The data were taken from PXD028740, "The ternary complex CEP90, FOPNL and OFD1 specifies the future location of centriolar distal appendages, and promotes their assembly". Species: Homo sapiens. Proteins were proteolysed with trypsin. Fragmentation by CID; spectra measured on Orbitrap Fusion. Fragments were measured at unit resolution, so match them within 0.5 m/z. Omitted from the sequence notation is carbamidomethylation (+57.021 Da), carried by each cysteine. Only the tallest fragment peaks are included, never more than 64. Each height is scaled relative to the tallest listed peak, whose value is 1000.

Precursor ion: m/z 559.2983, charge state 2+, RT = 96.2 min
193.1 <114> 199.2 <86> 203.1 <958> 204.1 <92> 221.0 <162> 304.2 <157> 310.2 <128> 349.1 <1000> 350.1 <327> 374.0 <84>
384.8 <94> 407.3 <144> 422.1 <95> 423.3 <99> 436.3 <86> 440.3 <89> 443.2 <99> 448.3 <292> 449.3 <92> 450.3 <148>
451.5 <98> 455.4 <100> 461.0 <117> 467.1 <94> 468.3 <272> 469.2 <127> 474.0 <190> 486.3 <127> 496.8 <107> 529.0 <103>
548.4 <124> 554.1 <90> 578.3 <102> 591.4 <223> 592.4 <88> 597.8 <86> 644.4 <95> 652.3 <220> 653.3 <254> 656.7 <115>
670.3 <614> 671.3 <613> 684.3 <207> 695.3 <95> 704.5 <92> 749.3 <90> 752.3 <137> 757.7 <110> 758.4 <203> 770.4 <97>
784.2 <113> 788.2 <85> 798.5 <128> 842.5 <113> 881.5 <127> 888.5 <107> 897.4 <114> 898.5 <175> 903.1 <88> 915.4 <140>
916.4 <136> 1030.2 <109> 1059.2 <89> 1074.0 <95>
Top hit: GYQVPVLGTPS [99%]
Monoisotopic mass: 1116.5815 Da; Error: +0.5 ppm; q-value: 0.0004; Protein: E3 ubiquitin-protein ligase RBBP6 (RBBP6, Q7Z6E9); Protein's organism: Homo sapiens; Neutral mass: 1116.582 Da; Termini: one end was not made by the enzyme
Marked peaks:
203.1	y2
304.2	y3
670.3	y7
897.4	y9
221.0	b2
349.1	b3
644.4	b6
915.4	b9
652.3	y7-H2O
193.1	a2
350.1	b3 iso1